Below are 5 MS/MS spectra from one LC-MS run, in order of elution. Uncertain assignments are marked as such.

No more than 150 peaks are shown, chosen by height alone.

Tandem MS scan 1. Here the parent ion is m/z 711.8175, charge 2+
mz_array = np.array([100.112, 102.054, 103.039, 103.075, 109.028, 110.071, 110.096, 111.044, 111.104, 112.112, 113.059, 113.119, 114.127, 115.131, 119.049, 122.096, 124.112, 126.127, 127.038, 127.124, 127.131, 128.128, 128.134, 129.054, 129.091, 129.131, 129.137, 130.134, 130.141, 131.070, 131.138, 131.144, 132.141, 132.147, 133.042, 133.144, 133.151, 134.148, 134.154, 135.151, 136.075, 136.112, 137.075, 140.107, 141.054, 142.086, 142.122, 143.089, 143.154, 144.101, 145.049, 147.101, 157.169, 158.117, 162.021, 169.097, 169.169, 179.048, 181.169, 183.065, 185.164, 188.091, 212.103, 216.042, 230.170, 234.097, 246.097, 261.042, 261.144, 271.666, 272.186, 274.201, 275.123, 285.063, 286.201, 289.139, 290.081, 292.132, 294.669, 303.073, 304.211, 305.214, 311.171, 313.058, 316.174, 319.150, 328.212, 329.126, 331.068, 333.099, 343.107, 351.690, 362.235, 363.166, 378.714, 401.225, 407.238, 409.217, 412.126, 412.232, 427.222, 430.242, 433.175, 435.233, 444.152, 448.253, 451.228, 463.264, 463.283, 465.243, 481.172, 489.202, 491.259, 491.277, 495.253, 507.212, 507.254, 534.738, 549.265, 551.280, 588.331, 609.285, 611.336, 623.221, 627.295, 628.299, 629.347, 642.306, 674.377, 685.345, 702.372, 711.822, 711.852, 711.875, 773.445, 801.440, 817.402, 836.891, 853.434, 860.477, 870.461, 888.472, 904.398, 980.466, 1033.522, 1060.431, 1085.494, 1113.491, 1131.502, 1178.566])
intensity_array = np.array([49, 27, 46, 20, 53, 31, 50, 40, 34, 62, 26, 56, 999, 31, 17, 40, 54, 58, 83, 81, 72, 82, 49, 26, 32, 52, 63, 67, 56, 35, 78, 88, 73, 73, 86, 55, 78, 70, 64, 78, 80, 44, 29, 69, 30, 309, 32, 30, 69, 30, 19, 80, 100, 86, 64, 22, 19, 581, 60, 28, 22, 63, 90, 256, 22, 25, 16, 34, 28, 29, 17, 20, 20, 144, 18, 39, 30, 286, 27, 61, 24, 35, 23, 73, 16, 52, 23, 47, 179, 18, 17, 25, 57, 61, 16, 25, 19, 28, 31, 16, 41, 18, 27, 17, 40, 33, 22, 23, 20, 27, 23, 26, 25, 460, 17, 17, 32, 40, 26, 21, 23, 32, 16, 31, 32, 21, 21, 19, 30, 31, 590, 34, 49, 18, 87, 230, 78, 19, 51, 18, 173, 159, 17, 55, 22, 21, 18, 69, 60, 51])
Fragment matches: b4+ at 702.372; y1+ at 179.048; b2+ at 491.277; y2+ at 292.132; immonium Y(ph) at 216.042; b5+ at 801.440; b6-H2O+ at 870.461; b6+ at 888.472; reporter ion at 131.144; a5+ at 773.445; immonium C(cam) at 133.042; reporter ion at 128.128; reporter ion at 127.124; immonium Y at 136.075; reporter ion at 131.138; reporter ion at 133.151; reporter ion at 135.151; reporter ion at 132.147; reporter ion at 132.141; reporter ion at 127.131; reporter ion at 134.148; b7-H2O+ at 1113.491; reporter ion at 130.134; reporter ion at 134.154; reporter ion at 129.137; b7+ at 1131.502; reporter ion at 126.127; b1+ at 362.235; reporter ion at 130.141; reporter ion at 133.144; reporter ion at 129.131; reporter ion at 128.134; internal SY(+79.97)I at 444.152; cleaved tag at 305.214; b4-NH3+ at 685.345; a4+ at 674.377; immonium E at 102.054; b3+ at 588.331; internal PNV at 311.171; a2+ at 463.283; a6+ at 860.477
Interpretation: (+304.21)-GEPNVSY(+79.97)IC(+57.02) - 95%; (+304.21)-GEPNVS(+79.97)YIC(+57.02) - 5%

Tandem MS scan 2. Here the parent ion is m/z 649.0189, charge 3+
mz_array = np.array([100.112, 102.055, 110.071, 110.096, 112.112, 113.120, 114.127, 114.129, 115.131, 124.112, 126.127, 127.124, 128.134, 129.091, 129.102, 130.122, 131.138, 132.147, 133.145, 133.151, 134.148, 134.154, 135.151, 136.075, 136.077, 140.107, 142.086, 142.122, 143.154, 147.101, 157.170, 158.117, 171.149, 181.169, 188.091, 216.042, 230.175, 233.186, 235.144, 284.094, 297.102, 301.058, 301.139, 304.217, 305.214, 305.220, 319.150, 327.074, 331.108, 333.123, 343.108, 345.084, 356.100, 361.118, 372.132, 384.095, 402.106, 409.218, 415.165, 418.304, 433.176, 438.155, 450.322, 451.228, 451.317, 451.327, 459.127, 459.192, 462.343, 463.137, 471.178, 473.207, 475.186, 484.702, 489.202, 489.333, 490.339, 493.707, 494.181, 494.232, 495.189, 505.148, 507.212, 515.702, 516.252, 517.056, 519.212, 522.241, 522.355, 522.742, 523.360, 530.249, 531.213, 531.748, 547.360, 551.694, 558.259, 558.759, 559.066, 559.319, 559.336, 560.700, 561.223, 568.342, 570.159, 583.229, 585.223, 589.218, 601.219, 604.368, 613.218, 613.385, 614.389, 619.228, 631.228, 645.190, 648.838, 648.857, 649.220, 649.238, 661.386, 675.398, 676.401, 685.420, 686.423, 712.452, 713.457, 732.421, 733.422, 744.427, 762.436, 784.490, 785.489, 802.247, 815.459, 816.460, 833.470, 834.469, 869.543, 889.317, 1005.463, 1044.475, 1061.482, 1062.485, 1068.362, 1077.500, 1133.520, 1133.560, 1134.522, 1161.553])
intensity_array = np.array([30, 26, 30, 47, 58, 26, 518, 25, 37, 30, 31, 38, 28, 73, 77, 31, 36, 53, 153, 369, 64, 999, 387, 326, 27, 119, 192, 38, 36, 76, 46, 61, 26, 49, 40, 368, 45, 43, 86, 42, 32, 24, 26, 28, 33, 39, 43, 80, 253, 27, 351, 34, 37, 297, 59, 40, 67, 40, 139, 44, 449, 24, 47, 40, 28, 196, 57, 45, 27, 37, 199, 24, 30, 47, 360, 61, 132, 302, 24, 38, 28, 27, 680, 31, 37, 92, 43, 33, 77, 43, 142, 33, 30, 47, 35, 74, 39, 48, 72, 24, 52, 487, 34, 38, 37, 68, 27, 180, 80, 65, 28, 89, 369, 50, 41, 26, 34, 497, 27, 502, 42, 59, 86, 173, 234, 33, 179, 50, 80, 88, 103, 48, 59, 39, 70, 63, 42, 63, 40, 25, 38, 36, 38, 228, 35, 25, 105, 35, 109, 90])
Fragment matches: reporter ion at 134.154; reporter ion at 135.151; reporter ion at 133.151; immonium Y(ph) at 216.042; immonium Y at 136.075; b7+ at 1062.485; y3+ at 685.420; reporter ion at 133.145; b5+ at 762.436; b8+ at 1161.553; b5-H2O+ at 744.427; y2+ at 522.355; b3+ at 604.368; reporter ion at 134.148; reporter ion at 132.147; y4+ at 784.490; b1+ at 418.304; b4+ at 661.386; reporter ion at 127.124; b6+ at 1005.463; reporter ion at 131.138; b7-H2O+ at 1044.475; a8+ at 1133.560; cleaved tag at 305.214; reporter ion at 126.127; reporter ion at 128.134; immonium E at 102.055
Interpretation: (+304.21)-IGEGTY(+79.97)GVVYK(+304.21)A - 90%

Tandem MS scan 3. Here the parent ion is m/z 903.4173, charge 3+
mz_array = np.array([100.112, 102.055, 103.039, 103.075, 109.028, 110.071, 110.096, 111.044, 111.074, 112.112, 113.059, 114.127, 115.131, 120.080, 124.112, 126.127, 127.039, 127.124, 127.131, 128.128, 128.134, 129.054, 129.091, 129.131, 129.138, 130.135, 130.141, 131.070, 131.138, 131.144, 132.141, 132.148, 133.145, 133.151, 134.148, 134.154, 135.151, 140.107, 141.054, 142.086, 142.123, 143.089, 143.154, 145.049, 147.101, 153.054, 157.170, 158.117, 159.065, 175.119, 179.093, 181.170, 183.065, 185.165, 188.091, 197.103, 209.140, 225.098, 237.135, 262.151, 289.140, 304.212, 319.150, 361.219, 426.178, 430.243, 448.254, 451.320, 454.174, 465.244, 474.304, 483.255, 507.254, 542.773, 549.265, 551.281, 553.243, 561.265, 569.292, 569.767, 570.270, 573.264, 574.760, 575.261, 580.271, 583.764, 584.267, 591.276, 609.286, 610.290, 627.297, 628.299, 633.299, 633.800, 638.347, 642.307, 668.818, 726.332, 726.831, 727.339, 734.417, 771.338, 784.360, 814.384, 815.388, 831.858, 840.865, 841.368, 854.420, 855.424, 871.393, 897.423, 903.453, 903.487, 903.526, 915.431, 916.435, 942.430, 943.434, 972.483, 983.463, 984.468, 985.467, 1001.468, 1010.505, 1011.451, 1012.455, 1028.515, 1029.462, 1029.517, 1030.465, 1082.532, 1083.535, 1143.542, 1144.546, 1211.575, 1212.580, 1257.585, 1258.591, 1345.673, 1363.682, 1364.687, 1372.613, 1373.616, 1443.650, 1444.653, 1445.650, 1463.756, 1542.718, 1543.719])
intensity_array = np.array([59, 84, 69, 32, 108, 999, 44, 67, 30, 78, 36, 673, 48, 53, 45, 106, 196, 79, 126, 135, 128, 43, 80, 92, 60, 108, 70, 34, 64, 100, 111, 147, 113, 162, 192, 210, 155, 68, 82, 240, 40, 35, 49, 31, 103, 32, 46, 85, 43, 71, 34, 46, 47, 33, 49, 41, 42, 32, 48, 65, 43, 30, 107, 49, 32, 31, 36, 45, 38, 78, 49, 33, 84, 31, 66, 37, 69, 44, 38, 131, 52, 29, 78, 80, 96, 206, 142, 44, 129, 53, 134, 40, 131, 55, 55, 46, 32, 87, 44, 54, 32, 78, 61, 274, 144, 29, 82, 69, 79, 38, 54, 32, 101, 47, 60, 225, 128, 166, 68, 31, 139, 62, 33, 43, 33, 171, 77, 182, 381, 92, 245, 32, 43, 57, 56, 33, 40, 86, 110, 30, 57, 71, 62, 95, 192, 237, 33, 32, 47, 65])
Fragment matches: immonium H at 110.071; b7+ at 1029.462; y6+ at 814.384; b7+ M+1 at 1030.465; y12+ M+1 at 1444.653; y7+ at 915.431; reporter ion at 134.154; b8++ at 583.764; y12+ at 1443.650; reporter ion at 134.148; y8+ at 1028.515; b7-H2O+ at 1011.451; b6+ at 942.430; reporter ion at 133.151; reporter ion at 135.151; reporter ion at 132.148; y6+ M+1 at 815.388; b8++ M+1 at 584.267; reporter ion at 128.128; b9++ at 633.299; reporter ion at 128.134; y7+ M+1 at 916.435; reporter ion at 127.131; reporter ion at 133.145; reporter ion at 132.141; y10+ M+1 at 1258.591; reporter ion at 130.135; reporter ion at 126.127; reporter ion at 131.144; b2+ at 580.271; y11+ M+1 at 1373.616; y8+ M+1 at 1029.517; reporter ion at 129.131; b11++ at 726.332; y10+ at 1257.585; b13++ at 840.865; b8-H2O++ M+1 at 575.261; reporter ion at 127.124; b8-H2O++ at 574.760; b1+ at 465.244; b7-H2O+ M+1 at 1012.455; y1+ at 175.119; reporter ion at 130.141; b13++ M+1 at 841.368; internal PY(+79.97)LV at 553.243; b6+ M+1 at 943.434; y2+ at 262.151; y13+ M+1 at 1543.719; reporter ion at 131.138; y11+ at 1372.613; b4+ at 784.360; reporter ion at 129.138; y9+ at 1143.542; y9+ M+1 at 1144.546; b9++ M+1 at 633.800; b5+ at 871.393; immonium F at 120.080; y3+ at 361.219; y4+ at 474.304; internal HV at 237.135; y13+ at 1542.718; b11++ M+1 at 726.831; a7+ at 1001.468; internal HV-CO at 209.140; internal SH-CO at 197.103; internal PY(+79.97)L at 454.174; y12+ M+2 at 1445.650; y8-H2O+ at 1010.505; b10++ at 668.818; internal SH at 225.098; immonium H M+1 at 111.074; b13-H2O++ at 831.858
Interpretation: (+304.21)-C(+57.02)DFGSASHVADNDITPY(+79.97)LVSR - 99%

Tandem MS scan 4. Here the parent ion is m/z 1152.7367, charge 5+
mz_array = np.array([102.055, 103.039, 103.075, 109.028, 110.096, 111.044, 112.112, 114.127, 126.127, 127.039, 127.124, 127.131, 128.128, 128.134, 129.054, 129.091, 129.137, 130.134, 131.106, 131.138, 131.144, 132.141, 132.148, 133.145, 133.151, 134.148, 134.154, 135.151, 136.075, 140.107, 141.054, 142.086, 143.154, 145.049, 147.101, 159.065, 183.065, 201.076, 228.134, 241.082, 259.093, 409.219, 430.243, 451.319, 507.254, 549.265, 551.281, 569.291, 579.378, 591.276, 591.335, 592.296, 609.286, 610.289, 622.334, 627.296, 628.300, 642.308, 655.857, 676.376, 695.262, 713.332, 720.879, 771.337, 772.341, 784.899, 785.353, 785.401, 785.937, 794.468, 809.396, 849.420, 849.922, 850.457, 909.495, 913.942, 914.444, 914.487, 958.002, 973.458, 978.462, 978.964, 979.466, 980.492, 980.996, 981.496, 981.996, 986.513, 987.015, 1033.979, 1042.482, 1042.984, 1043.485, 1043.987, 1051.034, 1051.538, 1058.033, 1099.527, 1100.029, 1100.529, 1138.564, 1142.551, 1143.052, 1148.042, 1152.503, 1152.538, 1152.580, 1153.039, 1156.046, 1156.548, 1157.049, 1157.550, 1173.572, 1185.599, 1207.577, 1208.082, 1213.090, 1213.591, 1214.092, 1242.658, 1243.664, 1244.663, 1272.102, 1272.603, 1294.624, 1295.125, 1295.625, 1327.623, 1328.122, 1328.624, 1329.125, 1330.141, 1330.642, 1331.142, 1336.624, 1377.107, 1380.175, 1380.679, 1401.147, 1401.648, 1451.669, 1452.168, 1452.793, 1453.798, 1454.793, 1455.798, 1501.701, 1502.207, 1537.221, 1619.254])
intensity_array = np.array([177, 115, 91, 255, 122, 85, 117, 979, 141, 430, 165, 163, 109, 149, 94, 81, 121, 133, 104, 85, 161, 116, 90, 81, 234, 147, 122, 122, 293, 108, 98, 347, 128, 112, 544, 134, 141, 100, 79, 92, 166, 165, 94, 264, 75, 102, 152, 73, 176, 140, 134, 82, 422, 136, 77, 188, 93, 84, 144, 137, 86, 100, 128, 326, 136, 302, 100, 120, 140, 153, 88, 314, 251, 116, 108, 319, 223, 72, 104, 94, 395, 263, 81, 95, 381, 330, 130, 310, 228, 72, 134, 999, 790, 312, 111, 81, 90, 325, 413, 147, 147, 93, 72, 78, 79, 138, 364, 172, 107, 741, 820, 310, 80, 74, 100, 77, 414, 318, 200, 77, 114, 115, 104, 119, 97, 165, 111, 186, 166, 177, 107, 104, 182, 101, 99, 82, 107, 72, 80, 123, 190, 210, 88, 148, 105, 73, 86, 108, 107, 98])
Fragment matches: b12++ at 1042.984; b14++ M+1 at 1157.049; b12++ M+1 at 1043.485; b14++ at 1156.548; b15++ at 1213.090; b13++ M+1 at 1100.029; b11++ at 978.462; b13++ at 1099.527; b10++ at 913.942; b15++ M+1 at 1213.591; b9++ at 849.420; b12++ M+2 at 1043.987; b14++ M+2 at 1157.550; y13++ at 986.513; b8++ at 784.899; immonium Y at 136.075; y1+ at 451.319; b11++ M+1 at 978.964; b9++ M+1 at 849.922; reporter ion at 133.151; y13++ M+1 at 987.015; b10++ M+1 at 914.444; y21-H3PO4++ M+1 at 1452.168; b15++ M+2 at 1214.092; y21-H3PO4++ at 1451.669; immonium E at 102.055; y2+ at 579.378; internal EE at 259.093; reporter ion at 127.124; b16++ M+1 at 1295.125; reporter ion at 127.131; reporter ion at 131.144; y4+ at 794.468; reporter ion at 128.134; b13++ M+2 at 1100.529; y8+ at 1138.564; reporter ion at 134.148; b6++ at 655.857; reporter ion at 126.127; y9++ at 785.937; b5++ at 591.335; reporter ion at 130.134; y20-H3PO4++ M+1 at 1401.648; reporter ion at 135.151; reporter ion at 134.154; reporter ion at 129.137; b8++ M+1 at 785.401; y18-H3PO4++ M+1 at 1272.603; y10++ at 850.457; reporter ion at 132.141; b16++ M+2 at 1295.625; y14++ at 1051.034; reporter ion at 128.128; y5+ at 909.495; y18-H3PO4++ at 1272.102; y12++ at 958.002; y17-H3PO4++ at 1207.577; y19-H3PO4++ at 1336.624; b16++ at 1294.624; internal EE-H2O at 241.082; reporter ion at 132.148; reporter ion at 131.138; y19-NH3++ at 1377.107; reporter ion at 133.145; b11++ M+2 at 979.466; y14++ M+1 at 1051.538; y20-H3PO4++ at 1401.147; internal IN at 228.134; b14-NH3++ at 1148.042; y17-H3PO4++ M+1 at 1208.082; y11++ at 914.487; b12-H2O++ at 1033.979
Interpretation: (+304.21)-GEK(+304.21)EEEEEEEEEINIYAVTEEES(+79.97)DEEGSQEK(+304.21)GGDDSQQK(+304.21) picked at isotope +2 - 85%; (+304.21)-GEK(+304.21)EEEEEEEEEINIY(+79.97)AVTEEESDEEGSQEK(+304.21)GGDDSQQK(+304.21) picked at isotope +2 - 15%

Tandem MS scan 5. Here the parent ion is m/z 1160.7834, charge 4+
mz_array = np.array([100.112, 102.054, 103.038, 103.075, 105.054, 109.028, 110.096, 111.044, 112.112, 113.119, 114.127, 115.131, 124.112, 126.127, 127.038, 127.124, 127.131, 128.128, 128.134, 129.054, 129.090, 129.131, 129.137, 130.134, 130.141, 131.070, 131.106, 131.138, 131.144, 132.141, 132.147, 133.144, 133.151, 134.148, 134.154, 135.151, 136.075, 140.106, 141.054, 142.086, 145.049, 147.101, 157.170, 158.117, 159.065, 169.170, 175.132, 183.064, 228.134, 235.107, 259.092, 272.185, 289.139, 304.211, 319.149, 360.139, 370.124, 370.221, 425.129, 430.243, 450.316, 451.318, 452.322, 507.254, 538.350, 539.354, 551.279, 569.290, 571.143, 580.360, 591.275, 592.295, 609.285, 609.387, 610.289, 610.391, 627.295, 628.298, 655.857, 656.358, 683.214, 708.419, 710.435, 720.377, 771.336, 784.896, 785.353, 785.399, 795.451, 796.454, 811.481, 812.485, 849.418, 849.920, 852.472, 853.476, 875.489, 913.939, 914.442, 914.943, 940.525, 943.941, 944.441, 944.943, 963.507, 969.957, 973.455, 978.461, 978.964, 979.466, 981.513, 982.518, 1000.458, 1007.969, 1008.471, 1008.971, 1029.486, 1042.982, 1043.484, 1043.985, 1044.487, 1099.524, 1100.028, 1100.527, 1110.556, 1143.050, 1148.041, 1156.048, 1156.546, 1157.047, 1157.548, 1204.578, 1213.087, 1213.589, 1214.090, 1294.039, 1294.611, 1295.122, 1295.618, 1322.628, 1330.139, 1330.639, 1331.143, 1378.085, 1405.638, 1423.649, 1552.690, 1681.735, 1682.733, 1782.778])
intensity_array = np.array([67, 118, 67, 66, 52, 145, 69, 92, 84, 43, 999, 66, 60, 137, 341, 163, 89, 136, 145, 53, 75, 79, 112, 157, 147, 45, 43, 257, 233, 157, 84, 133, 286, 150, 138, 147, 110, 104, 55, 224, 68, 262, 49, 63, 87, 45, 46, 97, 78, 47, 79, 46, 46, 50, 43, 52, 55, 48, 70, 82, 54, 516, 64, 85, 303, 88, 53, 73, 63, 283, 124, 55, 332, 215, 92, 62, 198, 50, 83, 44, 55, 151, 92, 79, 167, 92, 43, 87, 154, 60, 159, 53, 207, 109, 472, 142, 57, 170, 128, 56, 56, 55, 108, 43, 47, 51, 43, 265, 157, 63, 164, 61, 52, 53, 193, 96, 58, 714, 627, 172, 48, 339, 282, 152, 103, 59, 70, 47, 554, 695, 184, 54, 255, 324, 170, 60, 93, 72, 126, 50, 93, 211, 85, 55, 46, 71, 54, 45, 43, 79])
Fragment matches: b12++ at 1042.982; b14++ M+1 at 1157.047; b12++ M+1 at 1043.484; b14++ at 1156.546; y1+ at 451.318; y5+ at 852.472; b13++ at 1099.524; b15++ M+1 at 1213.589; reporter ion at 133.151; y2+ at 580.360; b13++ M+1 at 1100.028; b11++ at 978.461; reporter ion at 131.138; b15++ at 1213.087; reporter ion at 131.144; b17++ M+1 at 1330.639; b9++ at 849.418; b14++ M+2 at 1157.548; b12++ M+2 at 1043.985; b15++ M+2 at 1214.090; b10++ at 913.939; y6+ at 981.513; reporter ion at 127.124; reporter ion at 130.134; b11++ M+1 at 978.964; reporter ion at 132.141; y4+ at 795.451; b13++ M+2 at 1100.527; y3+ at 708.419; reporter ion at 134.148; reporter ion at 130.141; reporter ion at 135.151; reporter ion at 128.134; y5+ M+1 at 853.476; reporter ion at 134.154; reporter ion at 126.127; reporter ion at 128.128; reporter ion at 133.144; b10++ M+1 at 914.442; b16++ M+2 at 1295.618; immonium E at 102.054; reporter ion at 129.137; immonium Y at 136.075; b9++ M+1 at 849.920; y7+ at 1110.556; b17++ at 1330.139; b16++ at 1294.611; b8++ at 784.896; reporter ion at 127.131; b8++ M+1 at 785.399; b17++ M+2 at 1331.143; reporter ion at 132.147; b6++ at 655.857; reporter ion at 129.131; b7++ at 720.377; y13-H3PO4+ at 1782.778; internal EE at 259.092; internal IN at 228.134; b16++ M+1 at 1295.122; y10-H3PO4+ at 1423.649; b14-NH3++ at 1148.041; y1+ M+1 at 452.322; b11++ M+2 at 979.466; y6+ M+1 at 982.518; y4+ M+1 at 796.454; b10++ M+2 at 914.943; y11-H3PO4+ at 1552.690; b15-NH3++ at 1204.578; internal TEE at 360.139; b11-NH3++ at 969.957; b12++ M+3 at 1044.487; y6-H2O+ at 963.507; internal YA at 235.107; y12-H3PO4+ at 1681.735; b6++ M+1 at 656.358; y12-H3PO4+ M+1 at 1682.733
Interpretation: (+304.21)-GEK(+304.21)EEEEEEEEEINIYAVTEEES(+79.97)DEEGSQEK(+304.21) picked at isotope +2 - 60%; (+304.21)-GEK(+304.21)EEEEEEEEEINIY(+79.97)AVTEEESDEEGSQEK(+304.21) picked at isotope +2 - 25%; (+304.21)-GEK(+304.21)EEEEEEEEEINIYAVT(+79.97)EEESDEEGSQEK(+304.21) picked at isotope +2 - 10%

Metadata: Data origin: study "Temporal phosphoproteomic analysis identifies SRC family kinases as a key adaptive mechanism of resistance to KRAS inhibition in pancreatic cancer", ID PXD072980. The sample under study is from Homo sapiens. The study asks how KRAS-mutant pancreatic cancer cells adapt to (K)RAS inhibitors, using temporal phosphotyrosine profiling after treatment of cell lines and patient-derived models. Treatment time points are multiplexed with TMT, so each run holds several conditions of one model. Experimental condition: strain: SW1990; material: pancreatic cancer cells. The protein sample was treated with trypsin for digestion. Instrument = Orbitrap Exploris 480; fragmentation = HCD.